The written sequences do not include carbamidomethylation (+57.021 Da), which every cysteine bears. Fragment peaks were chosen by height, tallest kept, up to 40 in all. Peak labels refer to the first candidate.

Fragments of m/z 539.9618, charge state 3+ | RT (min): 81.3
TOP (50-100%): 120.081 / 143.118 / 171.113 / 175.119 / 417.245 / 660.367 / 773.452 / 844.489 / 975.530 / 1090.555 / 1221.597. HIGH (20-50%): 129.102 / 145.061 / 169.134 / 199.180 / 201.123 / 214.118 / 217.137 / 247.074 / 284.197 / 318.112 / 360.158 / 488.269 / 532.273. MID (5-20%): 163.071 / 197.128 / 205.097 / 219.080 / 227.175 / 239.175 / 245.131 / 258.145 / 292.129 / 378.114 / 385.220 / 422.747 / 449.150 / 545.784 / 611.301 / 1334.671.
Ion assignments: a2+ (143.118) | b2+ (171.113) | y1+ (175.119) | int LL-CO (199.180) | int LM-CO (217.137) | int MD-CO (219.080) | int LL (227.175) | int LM (245.131) | int MD (247.074) | b3+ (284.197) | int DMA (318.112) | int LMD (360.158) | int MDM (378.114) | y3+ (417.245) | y7++ (422.747) | int MDMA (449.150) | y8++ (488.269) | y4+ (532.273) | y9++ (545.784) | y10++ (611.301) | y5+ (660.367) | y6+ (773.452) | y7+ (844.489) | y8+ (975.530) | y9+ (1090.555) | y10+ (1221.597) | y11+ (1334.671)
Top hit: IGLLMDMALKDLER (0.99)
Elemental formula: C70H124N18O21S2 | Calculated mass: 1616.8630 Da | Matched intensity: 77% | Bonds covered: 11 of 13

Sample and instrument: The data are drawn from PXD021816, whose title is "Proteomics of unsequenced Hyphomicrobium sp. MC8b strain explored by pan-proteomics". Species: Hyphomicrobium sp. MC8b. Sample conditions: strain: MC8b; material: cells; medium: mineral minimal medium; time: exponential phase; genome: PRJEB40967. Proteolysis: trypsin. Instrument used: Q Exactive HF.